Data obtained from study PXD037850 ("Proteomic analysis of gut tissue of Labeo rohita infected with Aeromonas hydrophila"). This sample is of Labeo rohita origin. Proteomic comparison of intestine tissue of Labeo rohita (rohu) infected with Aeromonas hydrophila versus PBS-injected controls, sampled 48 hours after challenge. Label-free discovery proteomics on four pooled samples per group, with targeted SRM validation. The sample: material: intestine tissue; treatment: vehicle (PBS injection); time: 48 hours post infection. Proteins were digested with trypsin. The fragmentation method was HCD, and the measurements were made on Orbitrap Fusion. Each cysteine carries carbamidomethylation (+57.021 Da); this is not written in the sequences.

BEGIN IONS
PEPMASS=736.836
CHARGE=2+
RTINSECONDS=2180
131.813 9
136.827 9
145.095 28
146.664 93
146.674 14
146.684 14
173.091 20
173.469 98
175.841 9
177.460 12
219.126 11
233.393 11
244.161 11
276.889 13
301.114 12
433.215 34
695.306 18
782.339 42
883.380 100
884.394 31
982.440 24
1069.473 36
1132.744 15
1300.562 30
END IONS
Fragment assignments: 145.095 is a2 | 173.091 is b2 | 433.215 is y4 | 695.306 is y6 | 782.339 is y7 | 883.380 is y8 | 982.440 is y9 | 1069.473 is y10 | 1300.562 is y13
Rank 1: TASGSSVTSFDGNRS
Assignment confidence: 0.99
Mods: none | Elemental formula: C58H93N19O26 | Theoretical neutral mass: 1471.6539 Da | Backbone bonds with an ion: 7 of 14 | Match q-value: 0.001 | Neutral mass: 1471.657 Da | Peptide ends: one end was not made by the enzyme | Order not shown by the fragments: T1-A2, S3-S5, F10-D11, G12-S15